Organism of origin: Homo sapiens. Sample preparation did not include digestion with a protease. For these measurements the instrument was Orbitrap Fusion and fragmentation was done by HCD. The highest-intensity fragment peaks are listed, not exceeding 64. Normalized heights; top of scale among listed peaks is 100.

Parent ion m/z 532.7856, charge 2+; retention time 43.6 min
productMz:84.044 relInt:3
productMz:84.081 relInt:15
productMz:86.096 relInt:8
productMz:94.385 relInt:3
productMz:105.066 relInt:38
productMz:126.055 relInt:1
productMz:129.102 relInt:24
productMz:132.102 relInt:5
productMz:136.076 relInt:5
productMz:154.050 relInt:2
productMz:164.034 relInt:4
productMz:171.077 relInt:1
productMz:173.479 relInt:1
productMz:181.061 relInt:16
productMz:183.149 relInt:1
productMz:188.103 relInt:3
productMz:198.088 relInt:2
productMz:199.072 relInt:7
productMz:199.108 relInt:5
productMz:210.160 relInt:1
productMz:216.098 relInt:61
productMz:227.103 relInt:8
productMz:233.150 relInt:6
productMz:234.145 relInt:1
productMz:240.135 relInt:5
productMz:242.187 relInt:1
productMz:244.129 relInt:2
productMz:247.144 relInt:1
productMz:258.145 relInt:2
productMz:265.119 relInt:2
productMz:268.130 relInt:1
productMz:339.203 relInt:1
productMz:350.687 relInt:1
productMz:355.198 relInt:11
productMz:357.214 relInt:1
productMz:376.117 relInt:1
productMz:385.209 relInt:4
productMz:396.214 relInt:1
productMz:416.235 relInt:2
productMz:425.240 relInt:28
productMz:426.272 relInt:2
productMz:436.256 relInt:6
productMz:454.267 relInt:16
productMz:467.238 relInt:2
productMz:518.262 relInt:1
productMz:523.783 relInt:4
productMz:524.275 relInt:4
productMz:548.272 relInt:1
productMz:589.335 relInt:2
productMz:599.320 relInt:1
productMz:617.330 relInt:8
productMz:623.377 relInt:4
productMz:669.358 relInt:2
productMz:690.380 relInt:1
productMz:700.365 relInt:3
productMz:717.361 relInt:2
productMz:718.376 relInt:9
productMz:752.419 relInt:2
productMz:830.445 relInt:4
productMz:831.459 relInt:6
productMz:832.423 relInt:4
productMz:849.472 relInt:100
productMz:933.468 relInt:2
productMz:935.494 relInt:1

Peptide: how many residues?
Length: 9 residues.

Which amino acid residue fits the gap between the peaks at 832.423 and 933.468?
Gap 101.045: threonine (T), residue mass 101.048.

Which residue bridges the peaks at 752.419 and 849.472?
A gap of 97.053 fits proline (P), residue mass 97.053.

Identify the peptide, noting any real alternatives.
  SQPEKVYTL: 0.99

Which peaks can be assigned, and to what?
132.10 -> y1 | 233.15 -> y2 | 396.21 -> y3 | 623.38 -> y5 | 752.42 -> y6 | 849.47 -> y7 | 425.24 -> y7++ | 216.10 -> b2 | 669.36 -> b6 | 832.42 -> b7 | 933.47 -> b8 | 467.24 -> b8++ | 831.46 -> y7-H2O | 416.24 -> y7-H2O++ | 198.09 -> b2-H2O | 199.07 -> b2-NH3 | 188.10 -> a2 | 523.78 -> precursor-H2O++ | 524.28 -> precursor-NH3++ | 199.11 -> int PE-CO | 227.10 -> int PE | 240.14 -> int EK-H2O | 258.15 -> int EK | 265.12 -> int YT | 339.20 -> int EKV-H2O | 355.20 -> int PEK | 357.21 -> int EKV | 454.27 -> int PEKV | 617.33 -> int PEKVY | 718.38 -> int PEKVYT | 84.04 -> immonium E-H2O | 84.08 -> immonium K-NH3 | 86.10 -> immonium L/I | 136.08 -> immonium Y

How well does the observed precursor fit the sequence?
The theoretical m/z is 532.7848, which gives an error of +1.6 ppm.

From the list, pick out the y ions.
y1, y2, y3, y5, y6 and y7.

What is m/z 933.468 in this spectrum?
The peak at m/z 933.468 comes from b8, that is, the first 8 residues (SQPEKVYT), charge 1+.

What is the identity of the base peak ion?
The peak at m/z 849.472 belongs to y7, i.e. the last 7 residues (PEKVYTL), charge 1+.